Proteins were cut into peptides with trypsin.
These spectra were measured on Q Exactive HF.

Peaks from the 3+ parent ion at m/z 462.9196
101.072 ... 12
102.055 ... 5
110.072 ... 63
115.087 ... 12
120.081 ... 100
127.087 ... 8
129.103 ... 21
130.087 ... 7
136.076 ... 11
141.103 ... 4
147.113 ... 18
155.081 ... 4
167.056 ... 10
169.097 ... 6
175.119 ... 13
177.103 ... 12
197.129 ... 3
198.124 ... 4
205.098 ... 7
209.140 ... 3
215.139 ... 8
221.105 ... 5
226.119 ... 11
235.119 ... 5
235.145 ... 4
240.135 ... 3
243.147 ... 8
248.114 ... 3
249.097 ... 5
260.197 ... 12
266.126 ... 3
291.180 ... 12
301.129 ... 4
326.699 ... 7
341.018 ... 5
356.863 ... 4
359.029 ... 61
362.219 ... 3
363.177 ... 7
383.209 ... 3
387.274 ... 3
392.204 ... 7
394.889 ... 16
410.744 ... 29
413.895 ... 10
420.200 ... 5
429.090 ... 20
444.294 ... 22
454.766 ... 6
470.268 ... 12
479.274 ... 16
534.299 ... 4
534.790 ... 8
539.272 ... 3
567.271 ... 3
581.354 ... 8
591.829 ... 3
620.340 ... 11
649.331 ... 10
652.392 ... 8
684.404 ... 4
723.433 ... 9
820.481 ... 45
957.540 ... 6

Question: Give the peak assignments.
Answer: y1 +R (175.119), y3 +VL (387.274), y4 +G (444.294), y5 +H (581.354), y5^2+ (291.180), y6 +A (652.392), y6^2+ (326.699), y7 +A (723.433), y7^2+ (362.219), y8 +P (820.481), y8^2+ (410.744), y9 +H (957.540), y9^2+ (479.274), y11^2+ +PQ (591.829), y11^3+ (394.889), y12^2+ +G (620.340), y12^3+ (413.895), b2 +FG (205.098), b5 +PQH (567.271), y10-NH3^2+ (534.790), a2 (177.103), a5 (539.272), int GP-CO (127.087), int PA-CO (141.103), int GP (155.081), int PA (169.097), int PQ-CO (198.124), int PQ (226.119), int HP (235.119), int PAA (240.135), int QH (266.126), int PQH (363.177), int GPQH (420.200), imm Q (101.072), imm H (110.072), imm F (120.081)

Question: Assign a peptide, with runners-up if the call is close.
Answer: FGPQHPAAHGVLR
Confidence in the match: 0.99
Other possibilities: none found